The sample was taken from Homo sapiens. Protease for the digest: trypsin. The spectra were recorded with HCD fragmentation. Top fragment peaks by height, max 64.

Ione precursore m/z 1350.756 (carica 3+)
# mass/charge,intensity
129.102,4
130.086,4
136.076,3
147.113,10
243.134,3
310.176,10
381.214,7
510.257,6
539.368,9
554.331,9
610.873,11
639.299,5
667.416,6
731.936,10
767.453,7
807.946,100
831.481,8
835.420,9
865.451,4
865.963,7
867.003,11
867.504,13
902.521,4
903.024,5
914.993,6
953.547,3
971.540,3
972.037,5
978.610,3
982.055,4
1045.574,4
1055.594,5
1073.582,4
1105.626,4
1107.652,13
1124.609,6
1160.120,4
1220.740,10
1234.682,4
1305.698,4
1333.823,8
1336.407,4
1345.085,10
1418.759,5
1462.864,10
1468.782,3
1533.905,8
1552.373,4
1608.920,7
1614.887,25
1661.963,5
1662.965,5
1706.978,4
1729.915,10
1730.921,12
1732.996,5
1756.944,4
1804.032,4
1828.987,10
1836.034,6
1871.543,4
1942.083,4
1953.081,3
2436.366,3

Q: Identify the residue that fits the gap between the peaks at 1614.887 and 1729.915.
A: A difference of 115.028 is observed; it matches aspartate (D), residue mass 115.027.

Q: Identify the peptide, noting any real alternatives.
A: IGLVRPGTALELLEAQAATGFIVDPVSNLRLPVEEAYK 0.99

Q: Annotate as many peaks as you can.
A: y1-H2O (129.102); y1-NH3 (130.086); immonium Y (136.076); y1 (147.113); LE internal (243.134); y2 (310.176); y3 (381.214); y4 (510.257); b5 (539.368); b11^2 (554.331); b12^2 (610.873); y5 (639.299); b13^2 (667.416); b14^2 (731.936); b15^2 (767.453); y14^2 (807.946); b16^2 (831.481); y7 (835.420); b17^2 (867.003); b17^2 13C (867.504); b18^2 (902.521); b18^2 13C (903.024); y16^2 (914.993); y17^2 (971.540); y17^2 13C (972.037); b10 (978.610); y19^2 (1073.582); b11 (1107.652); b12 (1220.740); b13 (1333.823); precursor-NH3^3 (1345.085); y12 (1418.759); b14 (1462.864); b15 (1533.905); y14 (1614.887); b16 (1661.963); b16 13C (1662.965); y15 (1729.915); y15 13C (1730.921); b17 (1732.996); b18 (1804.032); y16 (1828.987); y17 (1942.083); b24 (2436.366)

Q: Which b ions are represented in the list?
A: b5, b10, b11, b12, b13, b14, b15, b16, b17, b18 and b24.

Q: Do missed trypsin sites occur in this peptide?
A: 1 (after R30).

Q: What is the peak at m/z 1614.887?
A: Peak at m/z 1614.887, assigned y14: the last 14 residues (PVSNLRLPVEEAYK), charge 1+.